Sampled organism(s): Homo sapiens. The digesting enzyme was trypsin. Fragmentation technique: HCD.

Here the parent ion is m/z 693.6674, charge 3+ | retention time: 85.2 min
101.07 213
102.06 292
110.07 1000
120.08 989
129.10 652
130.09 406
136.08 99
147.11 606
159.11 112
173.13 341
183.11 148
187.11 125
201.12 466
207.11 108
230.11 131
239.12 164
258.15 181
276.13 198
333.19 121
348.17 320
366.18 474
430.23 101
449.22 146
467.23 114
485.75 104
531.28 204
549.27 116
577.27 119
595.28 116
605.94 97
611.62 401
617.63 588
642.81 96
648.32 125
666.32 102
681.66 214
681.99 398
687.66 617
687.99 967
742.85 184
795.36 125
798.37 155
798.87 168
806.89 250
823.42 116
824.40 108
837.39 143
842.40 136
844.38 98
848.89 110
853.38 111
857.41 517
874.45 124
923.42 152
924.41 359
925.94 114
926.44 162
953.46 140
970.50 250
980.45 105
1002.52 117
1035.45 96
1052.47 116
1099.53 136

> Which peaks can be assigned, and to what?
- 101.07: imm(Q)
- 102.06: a_1
- 110.07: imm(H)
- 120.08: imm(F)
- 129.10: y_1-H2O
- 130.09: y_1-NH3
- 147.11: y_1
- 201.12: a_2
- 230.11: internal-TQ
- 239.12: internal-HT
- 258.15: y_2-NH3
- 276.13: internal-FQ
- 348.17: b_3-H2O
- 366.18: b_3
- 449.22: b_4-H2O
- 467.23: b_4
- 485.75: y_7++
- 549.27: internal-FMRN
- 577.27: b_5-H2O
- 595.28: b_5
- 617.63: y_15+++
- 642.81: y_10++
- 648.32: b_6-H2O
- 666.32: b_6
- 687.66: precursor-H2O+++
- 687.99: precursor-NH3+++
- 742.85: y_12++
- 795.36: b_7
- 798.37: y_13-NH3++
- 798.87: y_13-NH3++ isotope
- 806.89: y_13++
- 823.42: y_6
- 848.89: y_14-NH3++
- 857.41: y_14++
- 925.94: y_15++
- 926.44: y_15++ isotope
- 953.46: y_7-NH3
- 970.50: y_7
- 980.45: b_9
- 1099.53: y_8

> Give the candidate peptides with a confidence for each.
{"EVHTQAENAEFMRNFQK": "high"}